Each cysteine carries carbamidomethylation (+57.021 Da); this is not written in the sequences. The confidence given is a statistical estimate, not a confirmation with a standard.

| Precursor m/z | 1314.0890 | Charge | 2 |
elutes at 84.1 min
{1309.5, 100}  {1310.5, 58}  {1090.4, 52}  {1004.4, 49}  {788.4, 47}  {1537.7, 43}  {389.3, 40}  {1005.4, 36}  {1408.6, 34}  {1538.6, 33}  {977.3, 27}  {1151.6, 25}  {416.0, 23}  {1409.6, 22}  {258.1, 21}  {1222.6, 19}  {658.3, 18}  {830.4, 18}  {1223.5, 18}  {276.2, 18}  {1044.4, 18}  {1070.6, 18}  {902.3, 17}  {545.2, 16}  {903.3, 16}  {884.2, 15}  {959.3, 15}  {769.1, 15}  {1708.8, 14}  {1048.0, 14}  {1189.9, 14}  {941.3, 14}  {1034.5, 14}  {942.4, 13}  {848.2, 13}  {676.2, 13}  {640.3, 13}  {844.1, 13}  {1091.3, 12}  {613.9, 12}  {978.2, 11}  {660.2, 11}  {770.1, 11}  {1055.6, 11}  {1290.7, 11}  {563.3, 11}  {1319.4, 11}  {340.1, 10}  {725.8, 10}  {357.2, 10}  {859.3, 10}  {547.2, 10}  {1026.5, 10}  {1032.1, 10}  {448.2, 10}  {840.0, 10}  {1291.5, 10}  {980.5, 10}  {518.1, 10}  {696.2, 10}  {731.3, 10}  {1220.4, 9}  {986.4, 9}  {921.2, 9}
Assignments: 276.2: y2 +EK, 389.3: y3 +I, 731.3: y6 +NEV, 788.4: y7 +G, 1004.4: y9 +TD, 1151.6: y10 +F, 1222.6: y11 +A, 1309.5: y12 +S, 1408.6: y13 +V, 1537.7: y14 +E, 1055.6: y20^2+, 518.1: b4, 676.2: b6 +GT, 977.3: b9 +EDG, 1090.4: b10 +I, 258.1: y2-H2O, 986.4: y9-H2O, 340.1: b3-H2O, 658.3: b6-H2O, 902.3: b8-H2O, 959.3: b9-H2O, 547.2: a5, 978.2: b9 M+1, 1005.4: y9 M+1, 1091.3: b10 M+1, 1223.5: y11 M+1, 1310.5: y12 M+1, 1409.6: y13 M+1, 1538.6: y14 M+1
Possible sequences:
  EIDCGTEDGIEVSAFTDGNEVIEK (prob. 99%)
Mods: only the fixed ones | Elemental formula: C109H171N27O46S | Theoretical neutral mass: 2626.1592 Da | Matched intensity: 64% | Bonds covered: 13 of 23 | Source protein: DNA-directed RNA polymerase subunit beta' (rpoC, D6GQ34)

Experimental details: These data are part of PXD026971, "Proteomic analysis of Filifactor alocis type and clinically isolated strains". Species of origin: Filifactor alocis. Sample conditions: material: cells; medium: fastidious anaerobe agar; time: 3 days; extract: tryptic digest (PreOmics iST). Protein cleavage by trypsin. Instrument and fragmentation method: Orbitrap Fusion, HCD. Fragments were measured at unit resolution, so match them within 0.5 m/z.